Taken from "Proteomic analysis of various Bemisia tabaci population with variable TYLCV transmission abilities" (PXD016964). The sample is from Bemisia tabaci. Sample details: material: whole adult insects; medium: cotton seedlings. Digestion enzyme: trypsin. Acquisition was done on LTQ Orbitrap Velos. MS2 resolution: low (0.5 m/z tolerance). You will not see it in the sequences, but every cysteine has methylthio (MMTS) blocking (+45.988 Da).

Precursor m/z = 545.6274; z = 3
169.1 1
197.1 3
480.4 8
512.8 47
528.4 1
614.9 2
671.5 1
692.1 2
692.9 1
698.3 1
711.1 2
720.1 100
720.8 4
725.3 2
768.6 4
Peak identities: 720.1 is y12++, 480.4 is y12+++, 768.6 is y13++, 197.1 is b2, 512.8 is b9++ or y13+++
Call: VPPIFNEINADHLR
How sure: 90%
Modifications: none | Calculated monoisotopic mass: 1633.8576 Da | Precursor error: +1.7 ppm | Share of listed intensity explained: 90% | Backbone bonds with an ion: 2 of 13 | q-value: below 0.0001 | Protein's organism: Bemisia tabaci | Measured neutral mass: 1633.860 Da